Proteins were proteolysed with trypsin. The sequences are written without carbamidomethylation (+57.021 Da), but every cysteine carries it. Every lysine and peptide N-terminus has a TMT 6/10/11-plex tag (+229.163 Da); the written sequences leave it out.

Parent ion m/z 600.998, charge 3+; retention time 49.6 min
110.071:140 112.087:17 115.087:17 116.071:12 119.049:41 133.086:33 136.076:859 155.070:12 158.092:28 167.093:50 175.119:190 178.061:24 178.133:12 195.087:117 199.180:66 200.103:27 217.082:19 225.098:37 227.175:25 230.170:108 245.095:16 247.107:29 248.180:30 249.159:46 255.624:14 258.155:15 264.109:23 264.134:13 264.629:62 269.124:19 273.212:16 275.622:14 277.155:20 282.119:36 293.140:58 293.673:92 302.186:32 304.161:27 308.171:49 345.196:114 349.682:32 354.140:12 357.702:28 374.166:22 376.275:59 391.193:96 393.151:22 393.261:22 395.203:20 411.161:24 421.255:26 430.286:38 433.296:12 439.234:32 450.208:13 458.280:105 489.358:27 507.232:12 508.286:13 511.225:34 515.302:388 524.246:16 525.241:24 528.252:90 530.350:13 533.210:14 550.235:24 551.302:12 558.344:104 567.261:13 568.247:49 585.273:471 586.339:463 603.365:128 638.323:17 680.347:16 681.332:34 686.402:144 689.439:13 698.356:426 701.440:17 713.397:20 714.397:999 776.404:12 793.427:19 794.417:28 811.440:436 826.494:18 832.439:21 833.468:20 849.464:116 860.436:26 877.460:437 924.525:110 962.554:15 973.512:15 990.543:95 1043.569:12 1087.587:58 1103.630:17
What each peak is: y1 +R = 175.119, y2 +E = 304.161, y3 +S = 391.193, y4 +H = 528.252, y4^2+ = 264.629, y5 +G = 585.273, y5^2+ = 293.140, y6 +I = 698.356, y6^2+ = 349.682, y7 +I = 811.440, y8 +I = 924.525, y9 +Y = 1087.587, b1 +D = 345.196, b2 +I = 458.280, b3 +G = 515.302, b4 +A = 586.339, b5 +Q = 714.397, b6 +Y = 877.460, b7 +I = 990.543, b8 +I = 1103.630, y1-17 = 158.092, y3-17 = 374.166, y4-17 = 511.225, y4-18^2+ = 255.624, y5-18 = 567.261, y5-17 = 568.247, y6-18 = 680.347, y6-17 = 681.332, y7-18 = 793.427, y7-17 = 794.417, b6-17 = 860.436, b7-17 = 973.512, a2 = 430.286, a4 = 558.344, a5 = 686.402, a6 = 849.464, a7 = 962.554, int GH-28 = 167.093, int GH = 195.087, int II-28 = 199.180, int AQ = 200.103, int SE = 217.082, int HS = 225.098, int II = 227.175, int YI-28 = 249.159, int GHS-18 = 264.109, int YI = 277.155, int GHS = 282.119, int IGH = 308.171, int HSE = 354.140, int IGHS = 395.203, int GHSE = 411.161, int IIGH = 421.255, immonium H = 110.071, immonium R-17 = 112.087, immonium Y = 136.076, cleaved tag = 230.170
Peptide matches: {"DIGAQYIIIGHSER": "confident"}
Formula: C77[13C]4H130N21[15N]O24
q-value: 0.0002
Neutral mass: 1799.972 Da
Order not fixed by the main ion series: none